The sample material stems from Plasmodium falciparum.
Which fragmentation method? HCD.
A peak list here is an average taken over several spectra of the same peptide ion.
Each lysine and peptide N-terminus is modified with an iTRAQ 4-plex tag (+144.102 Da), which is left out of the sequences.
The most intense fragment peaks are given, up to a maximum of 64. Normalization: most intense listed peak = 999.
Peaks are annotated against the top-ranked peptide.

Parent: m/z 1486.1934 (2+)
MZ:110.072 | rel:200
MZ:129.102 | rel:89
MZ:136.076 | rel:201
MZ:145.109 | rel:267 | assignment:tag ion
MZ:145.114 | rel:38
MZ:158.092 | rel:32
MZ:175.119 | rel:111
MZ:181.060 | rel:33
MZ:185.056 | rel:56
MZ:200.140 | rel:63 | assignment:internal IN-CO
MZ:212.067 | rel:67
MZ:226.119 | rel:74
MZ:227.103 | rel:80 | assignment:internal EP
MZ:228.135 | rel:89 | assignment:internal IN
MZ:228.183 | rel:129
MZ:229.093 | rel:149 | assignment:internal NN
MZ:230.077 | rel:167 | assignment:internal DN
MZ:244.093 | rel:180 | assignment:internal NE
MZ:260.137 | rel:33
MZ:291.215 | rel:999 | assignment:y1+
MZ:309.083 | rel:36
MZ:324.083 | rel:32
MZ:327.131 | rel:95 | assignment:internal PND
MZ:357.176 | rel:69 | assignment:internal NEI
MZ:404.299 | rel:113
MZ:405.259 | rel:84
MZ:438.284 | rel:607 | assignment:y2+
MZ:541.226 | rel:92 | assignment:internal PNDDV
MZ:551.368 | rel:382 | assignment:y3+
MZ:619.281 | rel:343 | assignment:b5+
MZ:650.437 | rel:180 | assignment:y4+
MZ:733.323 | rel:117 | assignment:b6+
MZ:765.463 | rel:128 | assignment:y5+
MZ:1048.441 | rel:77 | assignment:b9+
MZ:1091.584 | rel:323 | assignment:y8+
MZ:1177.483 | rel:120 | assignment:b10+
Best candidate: TNSGDNNSNEINEAFEPNDDVLFK, probability 90%
Molecular formula: C120[13C]6H191N33[15N]2O48; Calculated monoisotopic mass: 2970.3723 Da; Intensity explained: 77%; Cleavages seen: 10 of 23; Protein match: Reticulocyte-binding protein homolog 2a (RH2a, Q8IDX6); Location: 3090-3113